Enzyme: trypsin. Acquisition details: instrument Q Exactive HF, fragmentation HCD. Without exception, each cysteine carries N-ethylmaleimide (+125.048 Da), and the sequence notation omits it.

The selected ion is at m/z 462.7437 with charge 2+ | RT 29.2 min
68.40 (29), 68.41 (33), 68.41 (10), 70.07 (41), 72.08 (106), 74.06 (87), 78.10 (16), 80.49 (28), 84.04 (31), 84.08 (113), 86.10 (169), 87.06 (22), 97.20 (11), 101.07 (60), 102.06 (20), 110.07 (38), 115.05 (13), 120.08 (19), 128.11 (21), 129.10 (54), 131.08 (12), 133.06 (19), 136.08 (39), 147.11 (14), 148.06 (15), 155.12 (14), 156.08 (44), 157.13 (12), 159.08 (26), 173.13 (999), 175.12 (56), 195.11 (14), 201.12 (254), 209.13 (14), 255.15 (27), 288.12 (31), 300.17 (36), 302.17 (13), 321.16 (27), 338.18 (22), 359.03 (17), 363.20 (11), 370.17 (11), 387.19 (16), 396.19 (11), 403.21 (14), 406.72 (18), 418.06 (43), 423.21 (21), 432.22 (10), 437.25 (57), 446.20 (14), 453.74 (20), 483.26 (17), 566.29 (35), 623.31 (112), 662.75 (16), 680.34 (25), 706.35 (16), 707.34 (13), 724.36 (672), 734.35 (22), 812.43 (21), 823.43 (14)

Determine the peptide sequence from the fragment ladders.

With a charge of 2+, the precursor at m/z 462.7437 amounts to 923.473 Da as a neutral molecule.

With water plus a proton (19.018) as the starting point, the y ladder from the C-terminus reads:
y1 175.12: +156.10 = R
y2 338.18: +163.06 = Y
y3 437.25: +99.07 = V
y4 566.29: +129.04 = E
y5 623.31: +57.02 = G
y6 724.36: +101.05 = T
y7 823.43: +99.07 = V
Delta mass, final y ion to intact peptide (MH+): 101.05 = T

Reading from the N-terminal end, the b series starts at a proton (1.007):
b2 201.12: +200.11 = a gap, perhaps L/I + S, or T + V
b3 302.17: +101.05 = T

Matched to TVTGEVYR, 923.471 Da calc.

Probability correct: 99%
Assignments: immonium V 72.08, a1 74.06, immonium E-H2O 84.04, immonium E 102.06, TG-CO internal 131.08, immonium Y 136.08, TG internal 159.08, a2 173.13, y1 175.12, b2 201.12, TGE internal 288.12, b3 302.17, y2-NH3 321.16, y2 338.18, VTGE internal 387.19, y7-H2O++ 403.21, y3 437.25, parent-H2O++ 453.74, y4 566.29, y5 623.31, y6-H2O 706.35, y6-NH3 707.34, y6 724.36, y7 823.43